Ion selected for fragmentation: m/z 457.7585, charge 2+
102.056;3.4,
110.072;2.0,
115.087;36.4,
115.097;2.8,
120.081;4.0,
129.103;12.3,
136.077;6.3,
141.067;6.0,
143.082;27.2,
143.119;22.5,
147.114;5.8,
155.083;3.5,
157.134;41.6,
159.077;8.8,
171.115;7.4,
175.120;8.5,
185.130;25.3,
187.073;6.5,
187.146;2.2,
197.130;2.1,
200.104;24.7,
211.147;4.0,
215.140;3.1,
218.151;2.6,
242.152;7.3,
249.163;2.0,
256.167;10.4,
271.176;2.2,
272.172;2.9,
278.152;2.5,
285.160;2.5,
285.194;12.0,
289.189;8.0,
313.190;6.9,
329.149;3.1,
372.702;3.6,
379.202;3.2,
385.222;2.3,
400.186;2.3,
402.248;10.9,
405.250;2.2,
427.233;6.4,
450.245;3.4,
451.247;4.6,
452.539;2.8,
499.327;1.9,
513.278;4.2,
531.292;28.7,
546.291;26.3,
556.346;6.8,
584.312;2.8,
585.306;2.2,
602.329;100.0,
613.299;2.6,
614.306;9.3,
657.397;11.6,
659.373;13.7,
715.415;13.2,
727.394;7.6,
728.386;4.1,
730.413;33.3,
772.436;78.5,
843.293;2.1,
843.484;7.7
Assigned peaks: y1 +R = 175.12 | y3 +NL = 402.25 | y4 +E = 531.29 | y5 +A = 602.33 | y6 +L = 715.42 | y7 +G = 772.44 | b2 +AA = 143.08 | b3 +G = 200.10 | b4 +L = 313.19 | y2-NH3 = 271.18 | y3-NH3 = 385.22 | y4-H2O = 513.28 | y5-NH3 = 585.31 | a2 = 115.09 | a4 = 285.19 | int. GL-CO = 143.12 | int. GL = 171.12 | int. AGL = 242.15 | immonium E = 102.06
Best candidate: AAGLAENLR (0.99)
Chemical formula: C38H67N13O13; Error: +4.7 ppm; Matched intensity: 55%; Bonds covered: 6 of 8; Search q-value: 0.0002; Observed mass: 913.502 Da; Order not fixed by the main ion series: N7-L8
Likely co-fragmented peptide: ALALGAEAAK, charge 2, m/z 457.77; its peaks: y1 = 147.11 | b2 = 185.13 | y2 = 218.15 | b3 = 256.17 | y3 = 289.19 | y6 = 546.29 | y7 = 659.37 | y8 = 730.41

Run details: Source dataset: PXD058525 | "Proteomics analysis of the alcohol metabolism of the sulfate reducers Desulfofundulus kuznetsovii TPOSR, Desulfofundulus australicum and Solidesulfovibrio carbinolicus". Recorded for this sample: material: cells; genotype: wild type; treatment: electron donor: ethanol; dose: 20 mM; medium: sulfate basal medium with cobalt and vitamin B12; time: mid-exponential phase. Enzymatic digestion was performed using trypsin. Instrument: Orbitrap Exploris 480 (fragmentation by HCD).